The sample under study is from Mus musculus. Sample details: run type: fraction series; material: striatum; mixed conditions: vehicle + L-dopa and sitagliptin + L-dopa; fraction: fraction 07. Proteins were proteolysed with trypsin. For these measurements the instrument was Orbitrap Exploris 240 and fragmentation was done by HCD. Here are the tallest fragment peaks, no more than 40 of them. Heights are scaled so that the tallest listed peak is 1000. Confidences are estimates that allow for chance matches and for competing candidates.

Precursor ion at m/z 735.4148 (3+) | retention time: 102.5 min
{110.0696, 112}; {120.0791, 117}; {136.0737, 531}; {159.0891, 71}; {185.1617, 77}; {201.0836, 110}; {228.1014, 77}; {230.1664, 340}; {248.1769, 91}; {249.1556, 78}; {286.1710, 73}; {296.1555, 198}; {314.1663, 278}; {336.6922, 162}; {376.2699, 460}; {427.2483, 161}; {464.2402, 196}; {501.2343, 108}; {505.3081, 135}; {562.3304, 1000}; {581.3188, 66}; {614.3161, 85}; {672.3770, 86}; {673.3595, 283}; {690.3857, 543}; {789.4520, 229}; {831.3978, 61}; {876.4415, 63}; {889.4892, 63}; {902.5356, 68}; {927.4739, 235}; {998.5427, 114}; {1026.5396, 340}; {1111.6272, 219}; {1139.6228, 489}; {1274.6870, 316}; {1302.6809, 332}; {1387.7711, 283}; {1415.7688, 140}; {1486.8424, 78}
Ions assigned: imm(Y) (136.0737), b2 (201.0836), intact tag (230.1664), a3 (286.1710), b3-H2O (296.1555), b3 (314.1663), y4-H2O++ (336.6922), y1 (376.2699), b4 (427.2483), b8++ (464.2402), internal-QSER (501.2343), y2 (505.3081), y3 (562.3304), y4-H2O (672.3770), y4-NH3 (673.3595), y4 (690.3857), y5 (789.4520), y13++ (889.4892), y6 (902.5356), b8 (927.4739), a9 (998.5427), b9 (1026.5396), a10 (1111.6272), b10 (1139.6228), a11 (1274.6870), b11 (1302.6809), a12 (1387.7711), b12 (1415.7688)
Proposed peptide: [Acetyl]-ASLLQSERVLYLVQGEK[TMT6plex]
Certainty: almost certain
Molecular formula: C96[13C]4H167N24[15N]O30; Calculated monoisotopic mass: 2203.2415 Da; Mass error: -8.6 ppm; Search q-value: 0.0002; Protein match: Dynactin subunit 4 (Dctn4, Q8CBY8); Residues: 2-18; Taxon: Mus musculus; Neutral mass: 2203.223 Da; Stretches of unproven order: A1-S2, Q5-R8